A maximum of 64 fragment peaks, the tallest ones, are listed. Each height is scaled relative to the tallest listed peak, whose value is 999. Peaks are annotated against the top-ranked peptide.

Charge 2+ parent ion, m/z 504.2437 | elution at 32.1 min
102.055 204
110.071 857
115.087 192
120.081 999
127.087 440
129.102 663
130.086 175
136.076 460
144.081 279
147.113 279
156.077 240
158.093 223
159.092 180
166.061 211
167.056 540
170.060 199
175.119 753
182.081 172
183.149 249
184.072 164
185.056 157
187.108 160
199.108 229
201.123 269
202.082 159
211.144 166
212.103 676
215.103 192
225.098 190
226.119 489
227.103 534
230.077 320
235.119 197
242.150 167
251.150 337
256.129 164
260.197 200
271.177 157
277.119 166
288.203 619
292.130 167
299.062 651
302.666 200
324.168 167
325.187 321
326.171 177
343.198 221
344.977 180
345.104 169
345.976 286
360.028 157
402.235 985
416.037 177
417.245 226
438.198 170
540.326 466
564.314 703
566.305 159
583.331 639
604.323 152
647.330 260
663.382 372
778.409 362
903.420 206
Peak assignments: Imm-E = 102.055; Imm-F = 120.081; y1-NH3+ = 158.093; y1+ = 175.119; a2+ = 202.082; b2+ = 230.077; y2-NH3+ = 271.177; y2+ = 288.203; b3+ = 345.104; y3+ = 417.245; y4+ = 564.314; y5+ = 663.382; y6+ = 778.409
Interpretation: NDDVFELR
Reliability: confident, 99%
Mods: none | Precursor error: +0.9 ppm | Intensity explained: 26% | Bonds covered: 6 of 7 | Observed mass: 1006.473 Da | Residues the ladder does not order: N1-D2

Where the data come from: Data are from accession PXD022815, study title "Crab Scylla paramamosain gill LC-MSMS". The sample originates from Scylla paramamosain. The protease here was trypsin. Fragmentation: HCD; instrument: Orbitrap Fusion Lumos.